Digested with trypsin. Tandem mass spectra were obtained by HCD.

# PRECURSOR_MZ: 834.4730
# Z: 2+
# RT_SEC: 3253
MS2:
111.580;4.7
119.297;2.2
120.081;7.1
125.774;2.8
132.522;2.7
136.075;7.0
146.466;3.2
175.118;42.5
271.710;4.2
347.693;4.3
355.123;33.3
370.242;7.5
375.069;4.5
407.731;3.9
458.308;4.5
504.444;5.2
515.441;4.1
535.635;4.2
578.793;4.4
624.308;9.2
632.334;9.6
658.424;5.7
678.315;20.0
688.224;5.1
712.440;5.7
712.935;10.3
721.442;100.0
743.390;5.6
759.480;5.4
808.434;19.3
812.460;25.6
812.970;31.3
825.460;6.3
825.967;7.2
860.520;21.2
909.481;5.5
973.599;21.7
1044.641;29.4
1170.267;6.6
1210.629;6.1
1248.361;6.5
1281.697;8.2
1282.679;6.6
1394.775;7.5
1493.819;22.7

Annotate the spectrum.
y1 = 175.118; y4 = 458.308; y6 = 658.424; y7 = 759.480; y8 = 860.520; y9 = 973.599; y10 = 1044.641; y13²⁺ = 721.442; b3 = 355.123; b5 = 624.308; b7 = 808.434; b8 = 909.481; b11 = 1210.629; b12 = 1281.697; b13 = 1394.775; b14 = 1493.819; y3-NH3 = 370.242; y13-H2O²⁺ = 712.440; y13-NH3²⁺ = 712.935; b6-NH3 = 678.315; b12-H2O²⁺ = 632.334; prec-H2O²⁺ = 825.460; prec-NH3²⁺ = 825.967

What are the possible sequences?
[Gln->pyro-Glu]-QDQLRALTTVTALVR
ID confidence: 0.99

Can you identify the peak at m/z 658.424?
The peak at m/z 658.424 is y6: the last 6 residues (VTALVR), charge 1+.

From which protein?
Sphingomyelin phosphodiesterase (SMPD1, P17405), residues 292 to 306.